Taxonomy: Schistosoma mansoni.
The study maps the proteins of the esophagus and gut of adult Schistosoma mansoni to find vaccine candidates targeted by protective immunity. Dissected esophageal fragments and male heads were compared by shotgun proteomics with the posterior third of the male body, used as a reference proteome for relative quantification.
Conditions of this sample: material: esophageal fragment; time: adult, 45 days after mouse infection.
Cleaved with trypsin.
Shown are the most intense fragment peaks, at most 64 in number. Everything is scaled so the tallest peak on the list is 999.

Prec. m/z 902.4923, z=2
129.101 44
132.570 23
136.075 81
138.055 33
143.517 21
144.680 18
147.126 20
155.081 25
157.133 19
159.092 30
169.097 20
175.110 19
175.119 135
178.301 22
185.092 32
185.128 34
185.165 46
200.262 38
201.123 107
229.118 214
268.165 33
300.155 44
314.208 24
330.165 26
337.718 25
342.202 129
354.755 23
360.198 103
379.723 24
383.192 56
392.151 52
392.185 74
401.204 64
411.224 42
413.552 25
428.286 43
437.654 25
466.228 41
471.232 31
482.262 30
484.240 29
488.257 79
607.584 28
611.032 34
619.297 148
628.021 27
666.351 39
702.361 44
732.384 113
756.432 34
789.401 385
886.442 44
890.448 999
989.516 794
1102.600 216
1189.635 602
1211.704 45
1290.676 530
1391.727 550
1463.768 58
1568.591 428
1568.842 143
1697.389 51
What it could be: {"IDLATTSLVTGLMQGQR": 0.90}
Modifications: none; Formula: C76H134N22O26S; Calculated mass: 1802.9560 Da; Precursor error: +7.8 ppm; Backbone bonds with an ion: 14 of 16; Taxon: Schistosoma mansoni; Precursor neutral mass: 1802.970 Da; Stretches of unproven order: I1-D2, G15-Q16
Fragment assignments: internal LA-28 (157.133) | y1 (175.119) | internal LA (185.128) | a2 (201.123) | b2 (229.118) | internal DLA (300.155) | a3 (314.208) | b3 (342.202) | y3 (360.198) | internal DLAT (401.204) | y4-17 (471.232) | y4 (488.257) | y5 (619.297) | b7 (702.361) | y6 (732.384) | y7 (789.401) | y8 (890.448) | y9 (989.516) | y10 (1102.600) | y11 (1189.635) | y12 (1290.676) | y13 (1391.727)